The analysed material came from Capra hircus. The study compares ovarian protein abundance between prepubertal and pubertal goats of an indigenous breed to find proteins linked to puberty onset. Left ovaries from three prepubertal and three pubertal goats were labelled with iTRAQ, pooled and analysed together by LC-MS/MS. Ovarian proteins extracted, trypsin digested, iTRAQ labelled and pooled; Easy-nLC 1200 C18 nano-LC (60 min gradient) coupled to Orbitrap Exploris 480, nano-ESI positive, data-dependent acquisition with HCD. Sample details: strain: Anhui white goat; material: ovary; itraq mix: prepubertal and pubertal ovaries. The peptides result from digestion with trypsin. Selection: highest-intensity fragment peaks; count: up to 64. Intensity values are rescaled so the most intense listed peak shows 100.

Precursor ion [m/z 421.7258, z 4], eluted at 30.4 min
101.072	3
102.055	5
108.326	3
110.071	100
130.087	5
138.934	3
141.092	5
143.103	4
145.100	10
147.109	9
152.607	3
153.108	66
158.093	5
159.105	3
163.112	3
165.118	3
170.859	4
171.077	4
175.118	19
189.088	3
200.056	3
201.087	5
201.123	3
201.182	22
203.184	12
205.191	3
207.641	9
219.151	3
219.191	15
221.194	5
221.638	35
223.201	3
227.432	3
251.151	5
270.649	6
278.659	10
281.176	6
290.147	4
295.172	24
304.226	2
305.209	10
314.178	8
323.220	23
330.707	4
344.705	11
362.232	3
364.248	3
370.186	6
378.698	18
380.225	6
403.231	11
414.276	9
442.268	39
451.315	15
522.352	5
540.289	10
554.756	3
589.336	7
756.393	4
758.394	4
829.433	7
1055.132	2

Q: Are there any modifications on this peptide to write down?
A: Yes, it is modified: an iTRAQ 8-plex tag on the N-terminus.

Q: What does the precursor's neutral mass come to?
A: 1682.874 Da, calculated as (m/z − 1.00728) × 4.

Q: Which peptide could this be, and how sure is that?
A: [+304.2054]-HNAEVAAFHLDR
Estimated confidence: 0.99

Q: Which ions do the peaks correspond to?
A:
102.055	imm. E
110.071	imm. H
158.093	y(1)-NH3
175.118	y(1)
201.087	internal AE
221.638	b(1)(2+)
251.151	internal HL
270.649	y(4)(2+)
278.659	b(2)(2+)
290.147	y(2)
314.178	b(3)(2+)
370.186	b(4)-NH3(2+)
378.698	b(4)(2+)
403.231	y(3)
414.276	a(1)
442.268	b(1)
540.289	y(4)
756.393	b(4)
758.394	y(6)
829.433	y(7)

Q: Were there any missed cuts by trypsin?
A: Zero.